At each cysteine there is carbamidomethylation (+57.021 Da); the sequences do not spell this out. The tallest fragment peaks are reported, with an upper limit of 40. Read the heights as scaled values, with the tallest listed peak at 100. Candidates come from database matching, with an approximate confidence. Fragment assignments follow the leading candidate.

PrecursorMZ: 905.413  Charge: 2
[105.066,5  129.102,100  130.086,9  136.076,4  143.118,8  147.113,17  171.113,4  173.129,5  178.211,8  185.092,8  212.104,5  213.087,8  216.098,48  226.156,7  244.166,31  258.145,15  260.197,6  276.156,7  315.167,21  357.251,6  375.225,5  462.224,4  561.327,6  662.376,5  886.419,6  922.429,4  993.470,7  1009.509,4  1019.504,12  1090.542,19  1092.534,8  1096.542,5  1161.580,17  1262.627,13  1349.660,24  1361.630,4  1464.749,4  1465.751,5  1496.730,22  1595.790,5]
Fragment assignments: nothing assigned
Candidate peptides: no peptide assigned
Precursor neutral mass: 1808.811 Da

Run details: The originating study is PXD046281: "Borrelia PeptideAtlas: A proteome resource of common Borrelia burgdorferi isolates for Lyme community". Sample: Borreliella burgdorferi. Conditions of this sample: run type: fraction series; strain: B31-5A4; extract: total proteome, high pH reversed-phase fractionation; fraction: fraction 13.